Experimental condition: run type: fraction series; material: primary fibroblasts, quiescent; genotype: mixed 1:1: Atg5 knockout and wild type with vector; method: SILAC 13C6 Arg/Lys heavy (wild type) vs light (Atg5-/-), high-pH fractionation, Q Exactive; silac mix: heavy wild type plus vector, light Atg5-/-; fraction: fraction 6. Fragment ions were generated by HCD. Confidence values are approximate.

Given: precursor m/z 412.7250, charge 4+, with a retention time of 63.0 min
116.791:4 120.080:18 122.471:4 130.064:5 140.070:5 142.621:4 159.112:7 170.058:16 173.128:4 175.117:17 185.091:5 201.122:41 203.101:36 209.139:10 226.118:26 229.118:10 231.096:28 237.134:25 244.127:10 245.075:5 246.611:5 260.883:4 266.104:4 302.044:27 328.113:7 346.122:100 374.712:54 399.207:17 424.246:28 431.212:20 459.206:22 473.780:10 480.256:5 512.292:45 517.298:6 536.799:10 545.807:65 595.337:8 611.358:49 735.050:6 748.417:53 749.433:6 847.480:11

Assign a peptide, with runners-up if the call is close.
TEDLVGSVVHVLSHR (prob. 99%)

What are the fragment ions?
int(LS-CO) at 173.13, y1 at 175.12, int(LS) at 201.12, a2 at 203.10, int(VH-CO) at 209.14, int(VGS-H2O) at 226.12, int(DL) at 229.12, b2 at 231.10, int(VH) at 237.13, int(VGS) at 244.13, int(ED) at 245.08, b3-H2O at 328.11, b3 at 346.12, y6^2 at 374.71, y3 at 399.21, y7^2 at 424.25, a4 at 431.21, b4 at 459.21, y8^2 at 473.78, y4 at 512.29, y9^2 at 517.30, y10-H2O^2 at 536.80, y10^2 at 545.81, y11^2 at 595.34, y5 at 611.36, y6 at 748.42, y7 at 847.48

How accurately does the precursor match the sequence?
We calculate m/z 412.7258, so the error is -1.9 ppm.